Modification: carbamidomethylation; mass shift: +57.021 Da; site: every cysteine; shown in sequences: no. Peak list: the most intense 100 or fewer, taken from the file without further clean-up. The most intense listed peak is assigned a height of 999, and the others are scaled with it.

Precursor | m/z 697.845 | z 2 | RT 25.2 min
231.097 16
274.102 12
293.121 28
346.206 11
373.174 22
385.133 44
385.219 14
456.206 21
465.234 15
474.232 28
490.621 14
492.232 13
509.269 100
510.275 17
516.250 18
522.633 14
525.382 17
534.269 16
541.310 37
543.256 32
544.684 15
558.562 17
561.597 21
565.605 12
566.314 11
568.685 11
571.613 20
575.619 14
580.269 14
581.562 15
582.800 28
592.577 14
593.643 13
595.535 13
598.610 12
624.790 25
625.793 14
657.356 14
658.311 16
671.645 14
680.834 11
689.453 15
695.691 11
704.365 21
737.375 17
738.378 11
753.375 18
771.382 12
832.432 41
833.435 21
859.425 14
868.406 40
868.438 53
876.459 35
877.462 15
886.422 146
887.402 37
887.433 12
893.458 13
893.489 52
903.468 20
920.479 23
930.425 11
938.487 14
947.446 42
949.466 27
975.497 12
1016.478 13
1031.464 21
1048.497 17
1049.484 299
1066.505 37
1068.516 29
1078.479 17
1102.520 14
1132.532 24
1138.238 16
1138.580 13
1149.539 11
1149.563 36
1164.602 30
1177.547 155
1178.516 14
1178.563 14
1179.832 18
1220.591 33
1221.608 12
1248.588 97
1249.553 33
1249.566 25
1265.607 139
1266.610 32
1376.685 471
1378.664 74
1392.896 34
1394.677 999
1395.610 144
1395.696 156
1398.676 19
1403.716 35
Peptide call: ETDGVRIDYQAK, high, 99%
Modified residues: none; Chemical formula: C59H95N17O22; Matched intensity: 50%; Cleavages seen: 8 of 11; Order not fixed by the main ion series: E1-T2, D3-V5
Matched peaks: 1394.677 (prec), 1049.484 (b9), 1177.547 (b10), 886.422 (b8), 509.269 (y4), 1248.588 (b11), 893.489 (y7), 385.133 (b4-H2O), 868.406 (b8-H2O), 876.459 (y7-NH3), 1220.591 (a11), 1164.602 (y10), 582.800 (y10^2+), 624.790 (b11^2+), 1031.464 (b9-H2O), 516.250 (b9-H2O^2+), 753.375 (b7-H2O), 510.275 (y4 M+1), 737.375 (y6), 231.097 (b2), 658.311 (b6), 877.462 (y7-NH3 M+1), 580.269 (b10-H2O^2+), 385.219 (int. RID), 887.433 (b8 M+1), 274.102 (int. TDG), 771.382 (b7), 738.378 (y6 M+1), 346.206 (y3)

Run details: Digestion protease: trypsin. For these measurements the instrument was timsTOF Pro.